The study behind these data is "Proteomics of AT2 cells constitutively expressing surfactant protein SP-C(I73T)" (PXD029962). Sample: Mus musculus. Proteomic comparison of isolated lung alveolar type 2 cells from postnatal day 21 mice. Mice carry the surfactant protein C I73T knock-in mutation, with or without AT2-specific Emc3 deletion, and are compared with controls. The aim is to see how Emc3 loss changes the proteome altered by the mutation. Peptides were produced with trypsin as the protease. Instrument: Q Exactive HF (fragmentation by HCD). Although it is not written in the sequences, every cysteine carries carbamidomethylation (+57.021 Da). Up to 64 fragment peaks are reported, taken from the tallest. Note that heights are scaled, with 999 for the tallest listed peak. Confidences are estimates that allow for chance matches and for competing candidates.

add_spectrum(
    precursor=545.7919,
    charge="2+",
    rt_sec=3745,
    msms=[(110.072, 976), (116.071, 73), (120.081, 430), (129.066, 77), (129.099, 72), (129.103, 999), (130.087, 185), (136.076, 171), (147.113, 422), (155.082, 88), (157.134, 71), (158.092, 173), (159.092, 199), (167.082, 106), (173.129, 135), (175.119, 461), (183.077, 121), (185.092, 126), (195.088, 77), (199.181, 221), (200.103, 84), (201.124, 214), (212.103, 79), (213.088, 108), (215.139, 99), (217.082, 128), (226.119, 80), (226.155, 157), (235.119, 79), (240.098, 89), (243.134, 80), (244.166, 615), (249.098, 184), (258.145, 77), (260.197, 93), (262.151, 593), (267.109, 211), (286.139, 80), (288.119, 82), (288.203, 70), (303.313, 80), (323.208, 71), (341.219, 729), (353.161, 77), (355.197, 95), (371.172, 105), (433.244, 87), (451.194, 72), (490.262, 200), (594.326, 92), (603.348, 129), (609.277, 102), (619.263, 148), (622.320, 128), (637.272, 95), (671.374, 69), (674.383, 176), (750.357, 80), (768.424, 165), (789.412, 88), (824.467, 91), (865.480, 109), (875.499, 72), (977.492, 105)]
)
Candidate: LSTDAILDSR
Posterior probability: 0.99
PTMs: none
Formula: C45H79N13O18
Calculated mass: 1089.5666 Da
Mass error: +2.4 ppm
Intensity explained: 20%
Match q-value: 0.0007
Precursor neutral mass: 1089.569 Da
Residues whose order the peaks leave open: L7-D8
Interpreted peaks: 158.09 [y1-NH3] | 173.13 [a2] | 175.12 [y1] | 201.12 [b2] | 262.15 [y2] | 490.26 [y4] | 603.35 [y5] | 674.38 [y6] | 789.41 [y7] | 977.49 [y9]